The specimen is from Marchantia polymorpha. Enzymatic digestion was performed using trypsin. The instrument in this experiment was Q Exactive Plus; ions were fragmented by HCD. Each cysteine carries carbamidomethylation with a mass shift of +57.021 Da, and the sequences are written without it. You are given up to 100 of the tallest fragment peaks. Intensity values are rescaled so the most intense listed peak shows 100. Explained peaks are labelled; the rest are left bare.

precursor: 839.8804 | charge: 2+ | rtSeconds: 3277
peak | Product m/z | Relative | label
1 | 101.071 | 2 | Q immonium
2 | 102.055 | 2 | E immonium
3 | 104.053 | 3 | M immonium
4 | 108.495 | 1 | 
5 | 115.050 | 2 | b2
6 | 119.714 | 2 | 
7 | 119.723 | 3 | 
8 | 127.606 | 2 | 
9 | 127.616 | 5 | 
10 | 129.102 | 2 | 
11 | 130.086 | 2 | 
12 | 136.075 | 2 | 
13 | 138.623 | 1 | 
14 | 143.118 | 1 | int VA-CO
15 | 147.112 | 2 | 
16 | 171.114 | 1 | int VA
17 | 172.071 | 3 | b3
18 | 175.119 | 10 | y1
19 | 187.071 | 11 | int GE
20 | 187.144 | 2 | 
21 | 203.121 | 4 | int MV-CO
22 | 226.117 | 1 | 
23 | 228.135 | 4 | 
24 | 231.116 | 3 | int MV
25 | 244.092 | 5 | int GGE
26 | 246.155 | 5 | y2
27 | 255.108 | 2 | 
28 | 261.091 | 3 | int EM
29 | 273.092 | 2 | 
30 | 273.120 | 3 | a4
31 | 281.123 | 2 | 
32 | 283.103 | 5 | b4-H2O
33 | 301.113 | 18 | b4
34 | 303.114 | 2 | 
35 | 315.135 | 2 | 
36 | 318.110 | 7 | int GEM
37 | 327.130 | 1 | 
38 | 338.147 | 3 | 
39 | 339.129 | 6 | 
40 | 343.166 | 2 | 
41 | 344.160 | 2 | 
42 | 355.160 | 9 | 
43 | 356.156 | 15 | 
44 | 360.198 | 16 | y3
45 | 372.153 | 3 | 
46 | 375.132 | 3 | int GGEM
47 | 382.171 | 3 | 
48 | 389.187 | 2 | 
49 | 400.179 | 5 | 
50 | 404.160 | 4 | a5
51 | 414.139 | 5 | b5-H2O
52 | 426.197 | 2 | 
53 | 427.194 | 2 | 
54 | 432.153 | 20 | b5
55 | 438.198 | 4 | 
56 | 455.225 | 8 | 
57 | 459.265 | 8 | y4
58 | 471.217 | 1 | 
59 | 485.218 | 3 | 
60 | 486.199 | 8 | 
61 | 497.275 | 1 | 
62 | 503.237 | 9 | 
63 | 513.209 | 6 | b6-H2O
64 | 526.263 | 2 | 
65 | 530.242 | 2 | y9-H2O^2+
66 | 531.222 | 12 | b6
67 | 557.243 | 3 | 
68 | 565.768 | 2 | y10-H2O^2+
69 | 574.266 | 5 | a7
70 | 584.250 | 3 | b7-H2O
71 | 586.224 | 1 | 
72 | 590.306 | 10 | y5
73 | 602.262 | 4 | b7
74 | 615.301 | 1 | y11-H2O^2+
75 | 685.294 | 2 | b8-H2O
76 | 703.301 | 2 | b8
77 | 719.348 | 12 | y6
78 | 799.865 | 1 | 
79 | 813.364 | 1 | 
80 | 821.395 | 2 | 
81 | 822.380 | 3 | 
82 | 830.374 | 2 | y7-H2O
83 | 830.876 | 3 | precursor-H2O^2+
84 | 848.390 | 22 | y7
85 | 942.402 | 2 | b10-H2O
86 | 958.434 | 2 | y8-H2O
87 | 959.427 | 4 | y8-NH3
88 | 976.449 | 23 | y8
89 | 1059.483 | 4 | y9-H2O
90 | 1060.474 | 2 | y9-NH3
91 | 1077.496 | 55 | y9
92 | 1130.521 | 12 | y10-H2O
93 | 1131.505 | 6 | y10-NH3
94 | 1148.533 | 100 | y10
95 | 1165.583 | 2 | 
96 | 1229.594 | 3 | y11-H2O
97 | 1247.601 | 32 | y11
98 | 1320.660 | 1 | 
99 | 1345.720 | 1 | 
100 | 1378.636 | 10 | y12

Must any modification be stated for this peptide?
None to report.

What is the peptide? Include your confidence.
GGGEMVATQEEMVNAR
Confidence: 99%
Could also be: -